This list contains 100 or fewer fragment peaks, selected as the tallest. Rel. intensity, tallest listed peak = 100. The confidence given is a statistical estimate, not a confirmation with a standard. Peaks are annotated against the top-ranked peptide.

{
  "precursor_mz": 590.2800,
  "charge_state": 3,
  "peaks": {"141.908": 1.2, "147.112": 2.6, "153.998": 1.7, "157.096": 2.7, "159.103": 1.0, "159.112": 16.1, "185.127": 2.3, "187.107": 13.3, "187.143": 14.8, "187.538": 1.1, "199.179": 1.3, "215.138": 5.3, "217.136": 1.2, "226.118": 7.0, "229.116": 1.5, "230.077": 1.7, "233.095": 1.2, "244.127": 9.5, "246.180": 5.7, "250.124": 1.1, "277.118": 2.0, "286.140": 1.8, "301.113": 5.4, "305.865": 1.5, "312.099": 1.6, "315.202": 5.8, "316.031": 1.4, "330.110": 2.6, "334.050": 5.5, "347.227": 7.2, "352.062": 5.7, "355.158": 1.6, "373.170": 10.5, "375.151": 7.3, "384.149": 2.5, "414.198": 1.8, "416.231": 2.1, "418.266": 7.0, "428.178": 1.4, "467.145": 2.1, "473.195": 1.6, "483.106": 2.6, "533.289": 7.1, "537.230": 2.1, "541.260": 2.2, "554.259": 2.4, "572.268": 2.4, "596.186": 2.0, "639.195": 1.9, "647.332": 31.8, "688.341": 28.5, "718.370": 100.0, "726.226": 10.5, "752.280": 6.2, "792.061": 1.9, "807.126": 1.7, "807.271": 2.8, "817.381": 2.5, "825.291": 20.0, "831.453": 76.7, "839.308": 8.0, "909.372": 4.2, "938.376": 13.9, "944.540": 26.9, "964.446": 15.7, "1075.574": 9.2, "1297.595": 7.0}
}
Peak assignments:
147.112 y1
246.180 y2
347.227 y3
418.266 y4
533.289 y5
647.332 y6
718.370 y7
831.453 y8
416.231 y8++
944.540 y9
1075.574 y10
1297.595 y11
187.107 b2
244.127 b3
825.291 b7
938.376 b8
226.118 b3-H2O
807.271 b7-H2O
159.112 a2
157.096 GV internal
185.127 IA internal
229.116 VE internal
230.077 ND internal
286.140 GVE internal
301.113 AND internal
334.050 EC(cys)-H2O internal
352.062 EC(cys) internal
373.170 SGVE internal
414.198 IAND internal
467.145 C(cys)MI internal
596.186 EC(cys)MI internal
Interpretation: VSGVEC(cys)MIIANDATVK (0.90)
Molecular formula: C72H125N19O26S3
Matched intensity: 73%
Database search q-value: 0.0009
From protein: Methylcrotonoyl-CoA carboxylase beta chain, mitochondrial (MCCC2, Q9HCC0)
Position in protein: 126-141
Species: Homo sapiens
Neutral mass: 1767.818 Da

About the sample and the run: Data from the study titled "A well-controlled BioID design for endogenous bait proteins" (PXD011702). The biological material was derived from Homo sapiens. Recorded for this sample: strain: HCT116; material: cells; treatment: doxorubicin and biotin; dose: doxorubicin 1 µM; biotin 50 µM; time: 24 h; medium: McCoy's 5A with dialyzed FBS; extract: streptavidin enrichment of biotinylated proteins. Proteolysis was carried out with trypsin. The experiment used Q Exactive as its mass spectrometer. Peaks come from MaxQuant's processed lists, in which most multiply charged fragments are given as 1+.